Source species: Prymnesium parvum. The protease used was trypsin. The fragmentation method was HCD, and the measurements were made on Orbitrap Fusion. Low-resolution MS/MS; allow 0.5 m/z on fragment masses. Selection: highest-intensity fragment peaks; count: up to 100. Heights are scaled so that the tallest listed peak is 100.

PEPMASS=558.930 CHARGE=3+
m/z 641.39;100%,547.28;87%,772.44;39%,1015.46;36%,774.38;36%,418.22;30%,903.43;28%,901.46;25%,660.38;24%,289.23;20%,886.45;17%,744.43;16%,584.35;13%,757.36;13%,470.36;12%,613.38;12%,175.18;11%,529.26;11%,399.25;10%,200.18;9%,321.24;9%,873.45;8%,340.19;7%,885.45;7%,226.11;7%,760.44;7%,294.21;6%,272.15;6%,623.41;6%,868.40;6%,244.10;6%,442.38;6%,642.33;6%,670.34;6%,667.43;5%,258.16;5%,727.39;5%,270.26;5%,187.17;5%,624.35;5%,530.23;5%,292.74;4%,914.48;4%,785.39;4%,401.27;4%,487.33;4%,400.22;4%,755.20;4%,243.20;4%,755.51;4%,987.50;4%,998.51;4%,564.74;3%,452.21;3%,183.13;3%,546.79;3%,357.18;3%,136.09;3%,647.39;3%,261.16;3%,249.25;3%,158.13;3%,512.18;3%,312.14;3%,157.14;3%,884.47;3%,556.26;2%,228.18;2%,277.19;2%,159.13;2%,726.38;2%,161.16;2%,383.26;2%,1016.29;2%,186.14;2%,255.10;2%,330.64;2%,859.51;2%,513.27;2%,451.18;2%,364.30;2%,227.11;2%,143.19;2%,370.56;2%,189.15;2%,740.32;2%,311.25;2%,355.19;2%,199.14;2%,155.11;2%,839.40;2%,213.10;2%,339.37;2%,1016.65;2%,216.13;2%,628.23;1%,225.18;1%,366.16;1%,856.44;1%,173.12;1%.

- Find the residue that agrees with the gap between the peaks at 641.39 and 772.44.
  The two peaks differ by 131.05; this matches methionine (M), residue mass 131.04.

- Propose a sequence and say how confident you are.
  RLEANGMENIEENR, probability 0.99

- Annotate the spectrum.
  175.18	y1
289.23	y2
418.22	y3
547.28	y4
660.38	y5
774.38	y6
903.43	y7
270.26	b2
399.25	b3
200.18	b3 2+
470.36	b4
584.35	b5
641.39	b6
321.24	b6 2+
772.44	b7
901.46	b8
1015.46	b9
157.14	y1-H2O
158.13	y1-NH3
272.15	y2-NH3
529.26	y4-H2O
757.36	y6-NH3
886.45	y7-NH3
623.41	b6-H2O
613.38	a6
744.43	a7
873.45	a8
1016.29	b9 iso1

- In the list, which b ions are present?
  b2, b3, b4, b5, b6, b7, b8 and b9.

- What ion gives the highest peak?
  That's b6 at m/z 641.39, in other words the first 6 residues (RLEANG), charge 1+.

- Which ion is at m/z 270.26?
  The ion b2 gives the peak at m/z 270.26; it corresponds to the first 2 residues (RL), charge 1+.

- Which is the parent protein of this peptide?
  Fructose-bisphosphate aldolase (AB1Y20_009812, A0AB34K5M0), residues 74 to 87.